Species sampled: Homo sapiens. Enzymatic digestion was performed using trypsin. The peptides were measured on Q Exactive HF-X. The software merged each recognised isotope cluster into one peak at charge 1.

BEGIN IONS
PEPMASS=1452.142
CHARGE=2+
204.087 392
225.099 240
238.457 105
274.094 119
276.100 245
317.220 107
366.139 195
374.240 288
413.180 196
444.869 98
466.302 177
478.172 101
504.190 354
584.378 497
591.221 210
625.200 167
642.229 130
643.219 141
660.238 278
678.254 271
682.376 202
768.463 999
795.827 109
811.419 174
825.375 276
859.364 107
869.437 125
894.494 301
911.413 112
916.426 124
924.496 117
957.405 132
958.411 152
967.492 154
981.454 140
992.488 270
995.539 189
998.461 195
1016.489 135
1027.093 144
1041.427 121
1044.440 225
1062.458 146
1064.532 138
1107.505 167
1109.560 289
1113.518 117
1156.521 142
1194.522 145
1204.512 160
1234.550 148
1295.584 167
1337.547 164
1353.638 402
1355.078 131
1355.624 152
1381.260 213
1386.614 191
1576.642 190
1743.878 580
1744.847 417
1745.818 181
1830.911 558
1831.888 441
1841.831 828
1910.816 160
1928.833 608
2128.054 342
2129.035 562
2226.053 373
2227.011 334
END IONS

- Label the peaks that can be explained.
  m/z 317.220: y3 +GIK
m/z 374.240: y4 +G
m/z 584.378: y6 +PL
m/z 768.463: y8 +PS
m/z 992.488: y10 +GS[+79.9663]
m/z 1107.505: y11 +D
m/z 1194.522: y12 +S
m/z 1295.584: y13 +T
m/z 1841.831: y18
m/z 1928.833: y19 +S
m/z 2226.053: y22 +PSI
m/z 1113.518: y22^2
m/z 276.100: b2 +M[+15.9949]Q
m/z 504.190: b4 +NN
m/z 591.221: b5 +S
m/z 678.254: b6 +S
m/z 1062.458: b10
m/z 894.494: y10-H3PO4
m/z 1743.878: y18-H3PO4
m/z 1830.911: y19-H3PO4
m/z 1910.816: y19-H2O
m/z 2128.054: y22-H3PO4
m/z 1064.532: y22-H3PO4^2
m/z 660.238: b6-H2O
m/z 957.405: b9-H2O
m/z 958.411: b9-NH3
m/z 998.461: b10-CH4SO
m/z 1044.440: b10-H2O

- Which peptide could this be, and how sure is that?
  1. M[+15.9949]QNNSSPSISPNTSFTSDGS[+79.9663]PSPLGGIK (98%)

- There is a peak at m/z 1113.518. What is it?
  The peak at m/z 1113.518 is y22^2: the last 22 residues (PSISPNTSFTSDGSPSPLGGIK), charge 2+.

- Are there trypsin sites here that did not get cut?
  Zero missed sites.